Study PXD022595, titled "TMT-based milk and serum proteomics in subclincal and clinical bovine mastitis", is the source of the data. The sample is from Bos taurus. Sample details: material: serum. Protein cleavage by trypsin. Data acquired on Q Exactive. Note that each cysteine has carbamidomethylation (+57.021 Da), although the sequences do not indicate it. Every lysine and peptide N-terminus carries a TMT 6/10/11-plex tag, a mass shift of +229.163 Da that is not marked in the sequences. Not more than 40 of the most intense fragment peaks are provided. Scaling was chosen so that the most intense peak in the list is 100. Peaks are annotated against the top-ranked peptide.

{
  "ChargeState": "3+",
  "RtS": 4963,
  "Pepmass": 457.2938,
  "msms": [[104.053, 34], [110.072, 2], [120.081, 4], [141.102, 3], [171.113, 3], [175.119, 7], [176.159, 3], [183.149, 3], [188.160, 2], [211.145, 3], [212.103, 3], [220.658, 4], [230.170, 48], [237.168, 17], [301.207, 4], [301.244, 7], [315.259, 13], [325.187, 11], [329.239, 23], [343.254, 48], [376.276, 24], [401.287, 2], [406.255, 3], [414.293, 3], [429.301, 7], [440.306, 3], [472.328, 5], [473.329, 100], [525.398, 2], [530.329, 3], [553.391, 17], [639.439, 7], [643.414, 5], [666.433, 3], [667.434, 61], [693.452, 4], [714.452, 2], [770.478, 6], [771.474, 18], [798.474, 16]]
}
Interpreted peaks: {"y1+": 376.276, "y2+": 473.329, "y2++": 237.168, "b1+": 343.254, "b2+": 440.306, "b3+": 553.391, "b4+": 667.434, "b5+": 798.474, "a1+": 315.259, "a3+": 525.398, "a4+": 639.439, "a5+": 770.478, "internal PL-CO": 183.149, "internal PL": 211.145, "internal PLN": 325.187, "M immonium": 104.053, "tag ion": 230.170}
Potential peptides:
- IPLNMVPK [confident]
Modifications: only the fixed ones; Molecular formula: C58[13C]8H114N12[15N]2O14S; Explained intensity: 77%; Bond coverage: 7 of 7; Protein match: Complement component 5 (C5, A0A0F6QMJ3); Organism: Bos taurus; Measured neutral mass: 1368.860 Da; Residues the ladder does not order: none